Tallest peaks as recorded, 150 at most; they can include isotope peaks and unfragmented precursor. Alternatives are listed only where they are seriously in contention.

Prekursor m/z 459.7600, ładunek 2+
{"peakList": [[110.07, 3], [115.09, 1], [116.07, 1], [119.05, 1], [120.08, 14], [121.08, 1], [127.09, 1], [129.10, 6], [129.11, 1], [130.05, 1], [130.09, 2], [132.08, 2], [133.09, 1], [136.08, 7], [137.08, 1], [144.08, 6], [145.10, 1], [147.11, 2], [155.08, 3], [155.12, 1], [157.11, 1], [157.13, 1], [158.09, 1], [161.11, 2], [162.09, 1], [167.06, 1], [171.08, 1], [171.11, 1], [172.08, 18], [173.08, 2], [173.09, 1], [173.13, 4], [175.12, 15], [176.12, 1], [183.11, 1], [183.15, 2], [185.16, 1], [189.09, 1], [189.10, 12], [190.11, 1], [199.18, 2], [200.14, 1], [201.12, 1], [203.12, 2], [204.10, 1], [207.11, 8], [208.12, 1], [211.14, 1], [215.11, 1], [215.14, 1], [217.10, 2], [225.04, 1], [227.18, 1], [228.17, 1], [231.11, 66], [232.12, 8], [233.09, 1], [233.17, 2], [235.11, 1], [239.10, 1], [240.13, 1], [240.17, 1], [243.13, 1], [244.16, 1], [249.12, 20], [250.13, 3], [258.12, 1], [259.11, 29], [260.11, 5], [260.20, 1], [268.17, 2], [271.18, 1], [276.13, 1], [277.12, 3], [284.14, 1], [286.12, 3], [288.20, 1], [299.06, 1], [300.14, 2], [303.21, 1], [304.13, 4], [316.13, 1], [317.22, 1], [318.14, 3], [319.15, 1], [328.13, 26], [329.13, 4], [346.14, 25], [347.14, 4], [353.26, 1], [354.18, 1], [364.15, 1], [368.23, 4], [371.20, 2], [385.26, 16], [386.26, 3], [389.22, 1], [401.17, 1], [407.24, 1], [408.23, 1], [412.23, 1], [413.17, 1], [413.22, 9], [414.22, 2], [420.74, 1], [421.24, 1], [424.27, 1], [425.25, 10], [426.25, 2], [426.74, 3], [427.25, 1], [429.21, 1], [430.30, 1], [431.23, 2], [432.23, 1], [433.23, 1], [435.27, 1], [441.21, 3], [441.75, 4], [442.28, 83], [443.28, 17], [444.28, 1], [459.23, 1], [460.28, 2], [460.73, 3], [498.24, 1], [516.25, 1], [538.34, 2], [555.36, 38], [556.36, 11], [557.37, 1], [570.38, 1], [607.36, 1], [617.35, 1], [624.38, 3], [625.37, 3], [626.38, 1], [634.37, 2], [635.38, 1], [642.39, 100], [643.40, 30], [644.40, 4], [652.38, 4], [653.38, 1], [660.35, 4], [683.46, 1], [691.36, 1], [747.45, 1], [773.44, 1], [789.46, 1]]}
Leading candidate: [Acetyl]-SFSLGPLR
Confidence in the match: 90%
Chemical formula: C42H67N11O12 | Calculated monoisotopic mass: 917.4971 Da | Error: +9.1 ppm | Explained intensity: 65% | Backbone bonds with an ion: 7 of 7 | From protein: Interferon-induced protein with tetratricopeptide repeats 5 (IFIT5, Q13325) | Protein positions: 198-205 | Precursor neutral mass: 917.505 Da
Peak assignments: 175.12 = y_1, 288.20 = y_2, 385.26 = y_3, 442.28 = y_4, 555.36 = y_5, 642.39 = y_6, 789.46 = y_7, 130.05 = b_1, 277.12 = b_2, 364.15 = b_3, 157.11 = y_1-H2O, 158.09 = y_1-NH3, 271.18 = y_2-NH3, 368.23 = y_3-NH3, 424.27 = y_4-H2O, 425.25 = y_4-NH3, 538.34 = y_5-NH3, 624.38 = y_6-H2O, 625.37 = y_6-NH3, 259.11 = b_2-H2O, 346.14 = b_3-H2O, 516.25 = b_5-H2O, 249.12 = a_2, 127.09 = GP-CO internal, 155.08 = GP internal, 171.11 = LG internal, 173.13 = SL-CO internal, 183.11 = SL-H2O internal, 183.15 = PL-CO internal, 201.12 = SL internal, 207.11 = FS-CO internal, 211.14 = PL internal, 217.10 = FS-H2O internal, 235.11 = FS internal, 268.17 = LGP internal, 120.08 = immonium F, 121.08 = immonium F isotope, 176.12 = y_1 isotope, 208.12 = FS-CO internal isotope, 250.13 = a_2 isotope, 260.11 = b_2-H2O isotope, 347.14 = b_3-H2O isotope, 386.26 = y_3 isotope, 426.25 = y_4-NH3 isotope, 443.28 = y_4 isotope, 444.28 = y_4 2nd isotope, 556.36 = y_5 isotope, 557.37 = y_5 2nd isotope, 626.38 = y_6-NH3 isotope, 643.40 = y_6 isotope, 644.40 = y_6 2nd isotope

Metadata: The sample was prepared from Homo sapiens. Digested with trypsin. Ions fragmented via HCD.